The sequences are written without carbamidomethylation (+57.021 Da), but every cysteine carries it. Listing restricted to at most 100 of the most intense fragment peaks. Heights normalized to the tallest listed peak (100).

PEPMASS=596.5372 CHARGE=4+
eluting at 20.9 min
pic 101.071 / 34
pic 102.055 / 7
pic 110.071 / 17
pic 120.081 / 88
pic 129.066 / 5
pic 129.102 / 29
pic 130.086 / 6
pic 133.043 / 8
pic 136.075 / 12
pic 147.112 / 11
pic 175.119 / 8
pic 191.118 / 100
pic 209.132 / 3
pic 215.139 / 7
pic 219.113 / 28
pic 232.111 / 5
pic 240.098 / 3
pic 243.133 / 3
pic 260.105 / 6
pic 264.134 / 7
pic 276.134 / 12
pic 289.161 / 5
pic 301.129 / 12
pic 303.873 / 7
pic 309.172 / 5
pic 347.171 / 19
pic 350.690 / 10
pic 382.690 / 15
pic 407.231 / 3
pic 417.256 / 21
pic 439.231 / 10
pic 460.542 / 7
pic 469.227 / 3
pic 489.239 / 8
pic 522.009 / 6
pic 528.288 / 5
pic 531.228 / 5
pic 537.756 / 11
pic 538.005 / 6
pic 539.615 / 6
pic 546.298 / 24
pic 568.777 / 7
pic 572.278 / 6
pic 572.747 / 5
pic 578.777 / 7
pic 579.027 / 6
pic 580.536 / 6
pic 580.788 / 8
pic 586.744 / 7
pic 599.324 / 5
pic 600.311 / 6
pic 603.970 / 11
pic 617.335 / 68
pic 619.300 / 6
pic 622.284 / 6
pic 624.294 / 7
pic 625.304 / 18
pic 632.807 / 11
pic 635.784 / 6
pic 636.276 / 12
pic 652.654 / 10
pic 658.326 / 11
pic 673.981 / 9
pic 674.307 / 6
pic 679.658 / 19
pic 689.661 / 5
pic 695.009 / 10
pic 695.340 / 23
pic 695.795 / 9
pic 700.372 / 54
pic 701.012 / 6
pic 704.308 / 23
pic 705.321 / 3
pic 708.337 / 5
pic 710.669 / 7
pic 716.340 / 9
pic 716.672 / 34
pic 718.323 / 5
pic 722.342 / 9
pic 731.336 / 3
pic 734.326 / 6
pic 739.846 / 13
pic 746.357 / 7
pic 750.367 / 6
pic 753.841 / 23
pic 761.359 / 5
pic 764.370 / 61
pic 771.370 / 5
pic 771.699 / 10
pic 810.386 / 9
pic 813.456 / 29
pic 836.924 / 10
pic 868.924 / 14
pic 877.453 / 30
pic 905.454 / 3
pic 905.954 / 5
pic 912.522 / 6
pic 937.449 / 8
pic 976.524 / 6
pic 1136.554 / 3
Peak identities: [(147.11, "y1"), (417.26, "y3"), (209.13, "y3(2+)"), (546.30, "y4"), (617.34, "y5"), (309.17, "y5(2+)"), (764.37, "y6"), (382.69, "y6(2+)"), (877.45, "y7"), (439.23, "y7(2+)"), (976.52, "y8"), (1136.55, "y9"), (568.78, "y9(2+)"), (632.81, "y10(2+)"), (761.36, "y12(2+)"), (868.92, "y14(2+)"), (937.45, "y15(2+)"), (625.30, "y15(3+)"), (679.66, "y16(3+)"), (722.34, "y17(3+)"), (771.37, "y18(3+)"), (578.78, "y18(4+)"), (219.11, "b2"), (347.17, "b3"), (734.33, "b6"), (624.29, "b10(2+)"), (704.31, "b11(2+)"), (753.84, "b12(2+)"), (810.39, "b13(2+)"), (129.10, "y1-H2O"), (130.09, "y1-NH3"), (528.29, "y4-H2O"), (599.32, "y5-H2O"), (600.31, "y5-NH3"), (700.37, "y6-CH4SO"), (350.69, "y6-CH4SO(2+)"), (813.46, "y7-CH4SO"), (407.23, "y7-CH4SO(2+)"), (912.52, "y8-CH4SO"), (836.92, "y14-CH4SO(2+)"), (905.45, "y15-CH4SO(2+)"), (695.80, "b11-NH3(2+)"), (191.12, "a2"), (580.54, "parent-CH4SO(4+)"), (232.11, "internal-CV-CO"), (260.11, "internal-CV"), (276.13, "internal-FQ"), (301.13, "internal-YH"), (101.07, "Q immonium"), (102.06, "E immonium"), (110.07, "H immonium"), (120.08, "F immonium"), (133.04, "C(cam) immonium"), (136.08, "Y immonium"), (579.03, "y18(4+) 13C"), (580.79, "parent-CH4SO(4+) 13C"), (771.70, "y18(3+) 13C"), (905.95, "y15-CH4SO(2+) 13C")]
Rank 1: AFQYHSKEQQCVIM[+15.9949]AENRK
Match confidence: 0.99
Modified residues: oxidation on M14 | Elemental formula: C101H159N31O32S2 | Matched intensity: 75% | Bond coverage: 16 of 18 | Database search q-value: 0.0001 | Order not fixed by the main ion series: E8-Q9, N17-R18

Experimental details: Origin (species): Homo sapiens. Sample conditions: material: right atrium biopsy; clinical group: mitral valve regurgitation; fraction: 4. Digestion of the proteins employed trypsin. Data were collected with HCD fragmentation on Q Exactive.